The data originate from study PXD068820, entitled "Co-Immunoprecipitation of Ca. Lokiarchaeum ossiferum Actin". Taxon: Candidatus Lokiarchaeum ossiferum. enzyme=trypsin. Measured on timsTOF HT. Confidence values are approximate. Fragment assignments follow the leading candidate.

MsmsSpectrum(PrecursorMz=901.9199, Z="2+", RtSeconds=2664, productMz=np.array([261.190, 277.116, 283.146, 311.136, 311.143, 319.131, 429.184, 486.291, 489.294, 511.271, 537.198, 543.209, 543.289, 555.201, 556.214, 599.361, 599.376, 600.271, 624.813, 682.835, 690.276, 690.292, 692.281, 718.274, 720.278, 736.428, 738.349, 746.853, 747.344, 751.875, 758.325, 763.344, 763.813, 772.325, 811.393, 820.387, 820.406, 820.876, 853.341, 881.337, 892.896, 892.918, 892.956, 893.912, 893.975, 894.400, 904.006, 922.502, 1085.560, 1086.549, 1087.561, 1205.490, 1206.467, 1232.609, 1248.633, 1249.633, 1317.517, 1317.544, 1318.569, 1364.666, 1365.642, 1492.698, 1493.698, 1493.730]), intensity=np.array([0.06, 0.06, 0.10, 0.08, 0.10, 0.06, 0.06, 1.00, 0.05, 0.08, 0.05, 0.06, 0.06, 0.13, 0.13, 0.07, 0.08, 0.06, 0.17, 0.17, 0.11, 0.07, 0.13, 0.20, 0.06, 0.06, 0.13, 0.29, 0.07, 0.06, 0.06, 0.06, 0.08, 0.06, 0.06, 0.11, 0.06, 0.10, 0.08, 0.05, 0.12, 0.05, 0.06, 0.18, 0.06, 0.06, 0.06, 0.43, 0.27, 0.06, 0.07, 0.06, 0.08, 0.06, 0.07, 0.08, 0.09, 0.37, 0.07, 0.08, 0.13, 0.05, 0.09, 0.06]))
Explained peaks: 486.291 y4; 599.376 y5; 736.428 y6; 922.502 y8; 1085.560 y9; 543.289 y9(2+); 1248.633 y10; 624.813 y10(2+); 1492.698 y12; 746.853 y12(2+); 820.387 y13(2+); 311.136 b2; 555.201 b4; 718.274 b5; 881.337 b6; 1317.544 b10; 772.325 b12(2+); 738.349 y12-NH3(2+); 811.393 y13-H2O(2+); 537.198 b4-H2O; 283.146 a2; 690.276 a5; 853.341 a6; 892.918 precursor-H2O(2+); 277.116 int FE; 1249.633 y10 13C; 1493.698 y12 13C
Leading candidate: YFEDYYGEHIPEIK - 0.99
PTMs: none
Molecular formula: C86H115N17O26
Monoisotopic mass: 1801.8199 Da
Mass error: +3.0 ppm
Intensity explained: 59%
Observed mass: 1801.825 Da
Order taken from the database: E3-D4, G7-E8, P11-E12, I13-K14